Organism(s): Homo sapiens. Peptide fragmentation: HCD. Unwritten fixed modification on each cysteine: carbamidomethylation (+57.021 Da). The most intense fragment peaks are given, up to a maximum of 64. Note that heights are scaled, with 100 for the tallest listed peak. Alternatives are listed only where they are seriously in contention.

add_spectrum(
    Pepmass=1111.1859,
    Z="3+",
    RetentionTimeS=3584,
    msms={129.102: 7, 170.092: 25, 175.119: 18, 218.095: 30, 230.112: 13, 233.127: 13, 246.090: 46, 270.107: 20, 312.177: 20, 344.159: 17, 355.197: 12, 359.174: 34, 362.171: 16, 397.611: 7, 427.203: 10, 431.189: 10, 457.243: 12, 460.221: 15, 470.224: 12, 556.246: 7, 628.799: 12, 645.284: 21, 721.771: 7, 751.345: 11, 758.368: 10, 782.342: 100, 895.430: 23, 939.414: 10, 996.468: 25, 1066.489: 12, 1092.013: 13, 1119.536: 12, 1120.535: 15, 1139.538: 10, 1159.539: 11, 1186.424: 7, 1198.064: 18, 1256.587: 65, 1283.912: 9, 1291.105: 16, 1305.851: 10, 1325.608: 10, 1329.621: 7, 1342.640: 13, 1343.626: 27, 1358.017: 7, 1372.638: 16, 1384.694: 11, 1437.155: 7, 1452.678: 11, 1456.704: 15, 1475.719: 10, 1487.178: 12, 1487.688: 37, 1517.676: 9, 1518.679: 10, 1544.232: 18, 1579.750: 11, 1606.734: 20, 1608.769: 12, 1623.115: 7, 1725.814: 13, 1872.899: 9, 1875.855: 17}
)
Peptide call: NMITQYWPDRETAPGDISPYTIPEEDRH
Certainty: 0.99
Competing matches: none
Modified residues: none; Elemental formula: C146H215N39O49S; Theoretical neutral mass: 3330.5252 Da; Matched intensity: 68%; Cleavages seen: 18 of 27; Source protein: Importin-7 (IPO7, O95373); Species: Homo sapiens; Precursor neutral mass: 3330.536 Da
Identified fragments: 218.095 [a2] | 230.112 [internal TQ] | 246.090 [b2] | 270.107 [internal PGD] | 312.177 [y2] | 344.159 [internal PYT-H2O] | 359.174 [b3] | 362.171 [internal PYT] | 427.203 [y3] | 460.221 [b4] | 470.224 [internal PGDIS] | 556.246 [y4] | 628.799 [y10++] | 751.345 [b6] | 782.342 [y6] | 895.430 [y7] | 996.468 [y8] | 1092.013 [y19++] | 1159.539 [y9] | 1198.064 [y21++] | 1256.587 [y10] | 1291.105 [y22++] | 1325.608 [y11-H2O] | 1343.626 [y11] | 1372.638 [y23++] | 1456.704 [y12] | 1487.178 [y25++] | 1487.688 [y25++ isotope] | 1517.676 [b12-H2O] | 1518.679 [b12-NH3] | 1579.750 [b27-H2O++] | 1606.734 [b13] | 1725.814 [y15] | 1875.855 [b16]